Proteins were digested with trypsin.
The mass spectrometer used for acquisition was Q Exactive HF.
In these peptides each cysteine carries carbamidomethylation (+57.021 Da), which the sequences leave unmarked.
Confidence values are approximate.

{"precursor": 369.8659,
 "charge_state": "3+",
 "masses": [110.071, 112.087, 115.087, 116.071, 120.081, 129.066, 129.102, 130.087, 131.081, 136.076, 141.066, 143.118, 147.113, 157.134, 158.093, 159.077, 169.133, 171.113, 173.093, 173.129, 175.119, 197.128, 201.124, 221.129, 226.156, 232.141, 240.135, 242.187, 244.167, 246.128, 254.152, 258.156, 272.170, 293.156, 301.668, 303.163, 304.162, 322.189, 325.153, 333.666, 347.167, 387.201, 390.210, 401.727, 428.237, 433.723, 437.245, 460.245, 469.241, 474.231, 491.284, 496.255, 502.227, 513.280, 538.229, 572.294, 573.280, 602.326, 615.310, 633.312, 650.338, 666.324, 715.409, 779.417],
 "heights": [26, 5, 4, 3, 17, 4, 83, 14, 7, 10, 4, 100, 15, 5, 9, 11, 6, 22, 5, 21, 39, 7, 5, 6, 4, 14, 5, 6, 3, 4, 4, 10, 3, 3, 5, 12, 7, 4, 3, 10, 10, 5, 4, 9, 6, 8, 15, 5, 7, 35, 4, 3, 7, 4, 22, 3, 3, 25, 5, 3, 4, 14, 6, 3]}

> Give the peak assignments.
y1 +R: 175.119
y4 +SEM[Oxidation]: 538.229
y5 +K: 666.324
y5++: 333.666
y6++ +L: 390.210
y7++ +S: 433.723
y8++ +A: 469.241
b2 +GL: 171.113
y1-NH3: 158.093
y2-CH4SO: 258.156
y3-CH4SO: 387.201
y4-CH4SO: 474.231
y5-CH4SO: 602.326
y5-CH4SO++: 301.668
y5-NH3++: 325.153
y6-CH4SO: 715.409
y7-CH4SO++: 401.727
y8-CH4SO++: 437.245
a2: 143.118
imm R-NH3: 112.087

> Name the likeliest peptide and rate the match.
* GLASLKSEM[Oxidation]R: 98%

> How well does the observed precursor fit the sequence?
The theoretical value, m/z 369.8657, yields a relative error of +0.4 ppm.

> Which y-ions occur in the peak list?
y1, y4, y5, y6, y7 and y8.

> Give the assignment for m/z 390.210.
Assignment for m/z 390.210: y6++, i.e. the last 6 residues (LKSEMR), charge 2+.

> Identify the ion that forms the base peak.
Peak m/z 143.118 -> a2: the first 2 residues (GL), charge 1+, minus CO.